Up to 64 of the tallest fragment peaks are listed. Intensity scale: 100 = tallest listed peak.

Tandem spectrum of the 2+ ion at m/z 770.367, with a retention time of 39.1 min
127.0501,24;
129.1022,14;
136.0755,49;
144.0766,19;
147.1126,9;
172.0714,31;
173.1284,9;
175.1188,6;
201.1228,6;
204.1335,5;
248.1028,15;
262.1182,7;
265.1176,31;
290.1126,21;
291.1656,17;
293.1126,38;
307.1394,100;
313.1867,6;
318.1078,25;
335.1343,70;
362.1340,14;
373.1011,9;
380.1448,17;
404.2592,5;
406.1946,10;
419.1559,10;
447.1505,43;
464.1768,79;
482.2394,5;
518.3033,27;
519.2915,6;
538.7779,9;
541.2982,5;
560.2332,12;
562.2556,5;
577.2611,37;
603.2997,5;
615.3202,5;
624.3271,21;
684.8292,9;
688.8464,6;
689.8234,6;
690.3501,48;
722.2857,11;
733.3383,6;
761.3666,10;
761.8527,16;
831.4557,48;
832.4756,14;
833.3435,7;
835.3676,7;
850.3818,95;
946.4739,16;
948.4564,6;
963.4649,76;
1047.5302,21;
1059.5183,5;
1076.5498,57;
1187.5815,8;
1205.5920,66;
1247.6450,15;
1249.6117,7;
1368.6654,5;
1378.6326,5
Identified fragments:
129.1022 y1-H2O
136.0755 imm(Y)
144.0766 a1
147.1126 y1
172.0714 b1
265.1176 internal YE-CO
293.1126 internal YE
307.1394 a2
318.1078 b2-NH3
335.1343 b2
404.2592 y3
406.1946 internal YEL
447.1505 b3-NH3
464.1768 b3
482.2394 y8 2+
518.3033 y4
538.7779 y9 2+
560.2332 b4-NH3
577.2611 b4
603.2997 y10 2+
615.3202 y5-H2O
684.8292 y11 2+
690.3501 b5
761.8527 parent-NH3 2+
833.3435 b6-NH3
850.3818 b6
963.4649 y8
1059.5183 y9-NH3
1076.5498 y9
1187.5815 y10-H2O
1205.5920 y10
1368.6654 y11
Shortlist:
#1 (cam)-NYELLC(cam)GDNTRK (65%)

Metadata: In terms of species, the sample is from Homo sapiens. Sample conditions: strain: LN308 glioblastoma cell line; material: conditioned medium (secretome); medium: serum-free DMEM; extract: ethanol-precipitated proteins, tryptic digest. Proteins were cut into peptides with trypsin. The spectra come from Q Exactive, and fragmentation was by HCD.